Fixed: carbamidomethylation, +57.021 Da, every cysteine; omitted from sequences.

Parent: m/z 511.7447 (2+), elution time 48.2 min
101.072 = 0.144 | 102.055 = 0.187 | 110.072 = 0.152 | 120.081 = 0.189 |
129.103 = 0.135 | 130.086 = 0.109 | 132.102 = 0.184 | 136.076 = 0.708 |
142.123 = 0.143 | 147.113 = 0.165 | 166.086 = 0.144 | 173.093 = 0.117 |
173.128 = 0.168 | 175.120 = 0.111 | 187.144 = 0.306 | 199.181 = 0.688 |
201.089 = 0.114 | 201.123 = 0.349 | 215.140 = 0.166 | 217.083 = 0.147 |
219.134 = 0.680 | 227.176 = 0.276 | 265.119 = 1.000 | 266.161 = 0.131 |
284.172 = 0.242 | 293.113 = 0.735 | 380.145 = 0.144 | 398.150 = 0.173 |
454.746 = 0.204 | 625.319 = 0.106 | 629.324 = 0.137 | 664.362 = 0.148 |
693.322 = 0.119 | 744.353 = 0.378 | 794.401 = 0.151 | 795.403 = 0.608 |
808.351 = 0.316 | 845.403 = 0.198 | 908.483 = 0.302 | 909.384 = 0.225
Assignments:
y1 +R: 175.120
y5: 693.322
y6 +D: 808.351
y7 +T: 909.384
b2 +LT: 215.140
y5-CH4SO: 629.324
y6-CH4SO: 744.353
y7-CH4SO: 845.403
a2: 187.144
immonium E: 102.055
ID: LTDEELM[+15.9949]R
Confidence: 65%
Not ruled out: ISEEEM[+15.9949]LR (5%)
Another sequence also explains some of the peaks.
Neutral mass: 1021.475 Da

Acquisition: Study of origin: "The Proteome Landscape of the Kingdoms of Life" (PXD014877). Sample details: organism: Gallus gallus; fraction: high-pH fraction 7. For digestion, trypsin was used. Instrument: Q Exactive; fragmentation: HCD.